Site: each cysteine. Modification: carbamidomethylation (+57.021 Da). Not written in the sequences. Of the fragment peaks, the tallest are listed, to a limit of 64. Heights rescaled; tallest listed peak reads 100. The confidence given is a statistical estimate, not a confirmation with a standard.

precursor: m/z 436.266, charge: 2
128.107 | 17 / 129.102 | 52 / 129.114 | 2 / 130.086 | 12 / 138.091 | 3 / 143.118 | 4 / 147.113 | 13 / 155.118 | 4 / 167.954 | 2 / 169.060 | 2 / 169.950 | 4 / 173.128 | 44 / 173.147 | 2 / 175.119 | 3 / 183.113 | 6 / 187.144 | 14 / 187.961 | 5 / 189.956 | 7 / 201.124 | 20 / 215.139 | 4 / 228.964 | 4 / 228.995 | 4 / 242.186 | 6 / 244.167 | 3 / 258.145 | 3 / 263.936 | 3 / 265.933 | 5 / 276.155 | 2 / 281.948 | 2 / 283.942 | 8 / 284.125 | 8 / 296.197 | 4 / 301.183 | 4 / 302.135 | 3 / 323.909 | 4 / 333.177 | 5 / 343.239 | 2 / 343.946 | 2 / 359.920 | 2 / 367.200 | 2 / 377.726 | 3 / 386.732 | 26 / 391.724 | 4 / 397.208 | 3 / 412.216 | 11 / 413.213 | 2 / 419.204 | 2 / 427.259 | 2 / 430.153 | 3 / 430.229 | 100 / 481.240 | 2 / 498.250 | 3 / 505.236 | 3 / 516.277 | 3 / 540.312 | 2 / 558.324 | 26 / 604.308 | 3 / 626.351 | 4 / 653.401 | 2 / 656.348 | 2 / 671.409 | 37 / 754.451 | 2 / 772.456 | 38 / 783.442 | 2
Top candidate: VTLKPGEK
Probability: 0.99
Mods: none
Intensity explained: 76%
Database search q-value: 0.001
Order not fixed by the main ion series: none
Ions assigned:
128.107 | 17 [n/a] / 129.102 | 52 [y1-H2O] / 129.114 | 2 [n/a] / 130.086 | 12 [y1-NH3] / 138.091 | 3 [n/a] / 143.118 | 4 [n/a] / 147.113 | 13 [y1] / 155.118 | 4 [n/a] / 167.954 | 2 [n/a] / 169.060 | 2 [n/a] / 169.950 | 4 [n/a] / 173.128 | 44 [a2] / 173.147 | 2 [n/a] / 175.119 | 3 [n/a] / 183.113 | 6 [b2-H2O] / 187.144 | 14 [internal TL-CO] / 187.961 | 5 [n/a] / 189.956 | 7 [n/a] / 201.124 | 20 [b2] / 215.139 | 4 [internal TL] / 228.964 | 4 [n/a] / 228.995 | 4 [n/a] / 242.186 | 6 [internal LK] / 244.167 | 3 [n/a] / 258.145 | 3 [y2-H2O] / 263.936 | 3 [n/a] / 265.933 | 5 [n/a] / 276.155 | 2 [y2] / 281.948 | 2 [n/a] / 283.942 | 8 [n/a] / 284.125 | 8 [internal PGE] / 296.197 | 4 [b3-H2O] / 301.183 | 4 [n/a] / 302.135 | 3 [n/a] / 323.909 | 4 [n/a] / 333.177 | 5 [y3] / 343.239 | 2 [n/a] / 343.946 | 2 [n/a] / 359.920 | 2 [n/a] / 367.200 | 2 [n/a] / 377.726 | 3 [y7-H2O(2+)] / 386.732 | 26 [y7(2+)] / 391.724 | 4 [n/a] / 397.208 | 3 [n/a] / 412.216 | 11 [y4-H2O] / 413.213 | 2 [n/a] / 419.204 | 2 [n/a] / 427.259 | 2 [precursor-H2O(2+)] / 430.153 | 3 [n/a] / 430.229 | 100 [y4] / 481.240 | 2 [n/a] / 498.250 | 3 [n/a] / 505.236 | 3 [n/a] / 516.277 | 3 [n/a] / 540.312 | 2 [y5-H2O] / 558.324 | 26 [y5] / 604.308 | 3 [n/a] / 626.351 | 4 [n/a] / 653.401 | 2 [y6-H2O] / 656.348 | 2 [n/a] / 671.409 | 37 [y6] / 754.451 | 2 [y7-H2O] / 772.456 | 38 [y7] / 783.442 | 2 [n/a]

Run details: Sample conditions: organism: Metallosphaera javensis; material: whole cells; treatment: none (host monoculture). Digestion protease: trypsin. Instrument: Orbitrap Exploris 480; fragmentation: HCD.